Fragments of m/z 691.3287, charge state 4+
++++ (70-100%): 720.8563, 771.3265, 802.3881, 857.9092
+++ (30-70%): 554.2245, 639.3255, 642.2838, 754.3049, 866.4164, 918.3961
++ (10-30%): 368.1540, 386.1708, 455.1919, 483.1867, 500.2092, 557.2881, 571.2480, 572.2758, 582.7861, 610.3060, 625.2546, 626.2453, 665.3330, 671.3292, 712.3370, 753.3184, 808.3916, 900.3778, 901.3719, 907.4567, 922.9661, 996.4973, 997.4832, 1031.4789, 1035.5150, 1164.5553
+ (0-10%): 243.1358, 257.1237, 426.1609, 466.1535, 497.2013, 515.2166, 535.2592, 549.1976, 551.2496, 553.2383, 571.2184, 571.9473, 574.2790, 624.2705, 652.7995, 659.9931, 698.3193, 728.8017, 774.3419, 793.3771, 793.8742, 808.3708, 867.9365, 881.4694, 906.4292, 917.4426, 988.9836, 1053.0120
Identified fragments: 557.2881 -> y4; 671.3292 -> y5 +N; 808.3916 -> y6 +H; 907.4567 -> y7 +V; 1035.5150 -> y8 +Q; 1164.5553 -> y9 +E; 582.7861 -> y9++; 639.3255 -> y10++ +I; 720.8563 -> y11++ +Y; 802.3881 -> y12++ +Y; 535.2592 -> y12+++; 866.4164 -> y13++ +Q; 922.9661 -> y14++ +L; 996.4973 -> y15++ +F; 793.3771 -> y19+++; 257.1237 -> b2 +QQ; 500.2092 -> b4 +QD; 571.2480 -> b5 +A; 642.2838 -> b6 +A; 771.3265 -> b7 +E; 918.3961 -> b8 +F; 1031.4789 -> b9 +L; 712.3370 -> y11-NH3++; 793.8742 -> y12-NH3++; 857.9092 -> y13-NH3++; 368.1540 -> b3-NH3; 483.1867 -> b4-NH3; 553.2383 -> b5-H2O; 554.2245 -> b5-NH3; 624.2705 -> b6-H2O; 625.2546 -> b6-NH3; 753.3184 -> b7-H2O; 754.3049 -> b7-NH3; 900.3778 -> b8-H2O; 901.3719 -> b8-NH3; 243.1358 -> IE internal; 455.1919 -> QYY internal; 549.1976 -> HNHC[Carbamidomethyl] internal
Best candidate: QQQDAAEFLQYYIEQVHNHC[Carbamidomethyl]LK, near certain, 99%
Formula: C122H180N34O38S; Monoisotopic mass: 2761.2918 Da; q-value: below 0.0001

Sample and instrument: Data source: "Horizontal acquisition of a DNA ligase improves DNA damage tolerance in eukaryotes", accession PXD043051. Species: Adineta vaga. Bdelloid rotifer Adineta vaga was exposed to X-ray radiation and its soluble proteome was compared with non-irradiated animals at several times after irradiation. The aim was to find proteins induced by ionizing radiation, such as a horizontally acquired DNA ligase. Sample conditions: material: whole animal soluble protein extract. Digestion was done with trypsin. The mass spectrometer was timsTOF Pro.